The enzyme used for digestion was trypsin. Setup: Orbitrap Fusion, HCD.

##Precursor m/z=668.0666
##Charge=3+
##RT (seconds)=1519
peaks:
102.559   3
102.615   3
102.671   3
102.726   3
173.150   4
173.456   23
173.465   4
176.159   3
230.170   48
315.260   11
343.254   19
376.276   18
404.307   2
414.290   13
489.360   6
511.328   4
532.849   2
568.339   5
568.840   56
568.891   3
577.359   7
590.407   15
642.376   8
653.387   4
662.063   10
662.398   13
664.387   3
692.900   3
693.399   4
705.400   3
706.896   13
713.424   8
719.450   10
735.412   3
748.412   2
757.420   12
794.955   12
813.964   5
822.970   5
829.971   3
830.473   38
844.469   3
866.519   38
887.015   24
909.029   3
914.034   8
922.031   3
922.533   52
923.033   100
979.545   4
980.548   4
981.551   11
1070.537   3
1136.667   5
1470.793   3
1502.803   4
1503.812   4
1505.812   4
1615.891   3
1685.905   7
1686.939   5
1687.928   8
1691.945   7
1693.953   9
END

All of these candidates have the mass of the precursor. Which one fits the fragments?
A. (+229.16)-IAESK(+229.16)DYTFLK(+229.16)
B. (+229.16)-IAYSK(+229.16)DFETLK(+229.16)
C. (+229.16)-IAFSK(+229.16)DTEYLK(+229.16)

Answer: B, (+229.16)-IAYSK(+229.16)DFETLK(+229.16).

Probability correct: 99%
Peak assignments: {"376.276": "y1", "489.360": "y2", "590.407": "y3", "719.450": "y4", "866.519": "y5", "981.551": "y6", "713.424": "y8^2", "794.955": "y9^2", "830.473": "y10^2", "343.254": "b1", "414.290": "b2", "577.359": "b3", "664.387": "b4", "511.328": "b5^2", "1136.667": "b6", "568.840": "b6^2", "642.376": "b7^2", "706.896": "b8^2", "757.420": "b9^2", "813.964": "b10^2", "748.412": "b9-H2O^2", "315.260": "a1", "662.063": "precursor-H2O^3", "230.170": "cleaved tag", "662.398": "precursor-H2O^3 M+1"}